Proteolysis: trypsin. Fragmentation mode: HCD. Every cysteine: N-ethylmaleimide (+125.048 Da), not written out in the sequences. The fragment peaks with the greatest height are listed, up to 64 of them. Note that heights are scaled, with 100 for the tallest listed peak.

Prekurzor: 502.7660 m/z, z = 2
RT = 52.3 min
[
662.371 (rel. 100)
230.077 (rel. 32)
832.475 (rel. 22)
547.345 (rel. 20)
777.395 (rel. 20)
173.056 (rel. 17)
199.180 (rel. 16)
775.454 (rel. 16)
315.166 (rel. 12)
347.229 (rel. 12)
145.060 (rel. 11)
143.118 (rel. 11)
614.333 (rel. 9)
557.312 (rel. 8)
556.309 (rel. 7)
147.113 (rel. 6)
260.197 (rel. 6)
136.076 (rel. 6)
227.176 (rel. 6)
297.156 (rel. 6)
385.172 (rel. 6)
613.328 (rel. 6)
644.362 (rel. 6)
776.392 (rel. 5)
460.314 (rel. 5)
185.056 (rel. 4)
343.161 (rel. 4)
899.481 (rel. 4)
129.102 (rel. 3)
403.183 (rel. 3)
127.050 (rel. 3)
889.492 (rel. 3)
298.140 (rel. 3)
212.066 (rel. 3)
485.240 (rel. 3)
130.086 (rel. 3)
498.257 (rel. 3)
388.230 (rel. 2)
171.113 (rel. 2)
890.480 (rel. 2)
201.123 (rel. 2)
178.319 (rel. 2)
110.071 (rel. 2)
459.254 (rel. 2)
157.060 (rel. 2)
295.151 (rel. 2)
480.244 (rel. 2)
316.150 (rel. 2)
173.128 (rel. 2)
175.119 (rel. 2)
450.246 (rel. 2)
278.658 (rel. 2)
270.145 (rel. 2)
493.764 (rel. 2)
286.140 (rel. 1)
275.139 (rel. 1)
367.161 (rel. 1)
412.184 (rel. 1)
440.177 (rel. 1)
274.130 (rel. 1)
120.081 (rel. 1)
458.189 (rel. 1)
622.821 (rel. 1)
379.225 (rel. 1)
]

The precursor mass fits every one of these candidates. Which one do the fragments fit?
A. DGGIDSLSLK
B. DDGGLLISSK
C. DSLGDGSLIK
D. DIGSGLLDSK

A
Ion matches (b and y): 14 for A, 4 for B, 5 for C and 3 for D.

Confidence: almost certain
Ion assignments:
y1: 147.11
y2: 260.20
y3: 347.23
y4: 460.31
y5: 547.35
y6: 662.37
y7: 775.45
y7 2+: 388.23
y8: 832.48
y9: 889.49
b2: 173.06
b3: 230.08
b4: 343.16
b5: 458.19
y1-H2O: 129.10
y1-NH3: 130.09
y6-H2O: 644.36
y7-H2O 2+: 379.23
b3-H2O: 212.07
b5-H2O: 440.18
a2: 145.06
a4: 315.17
parent-H2O 2+: 493.76
internal GI-CO: 143.12
internal GI: 171.11
internal SL-CO: 173.13
internal SL: 201.12
internal GID: 286.14
internal IDS-H2O: 298.14
internal IDS: 316.15
internal DSLS: 403.18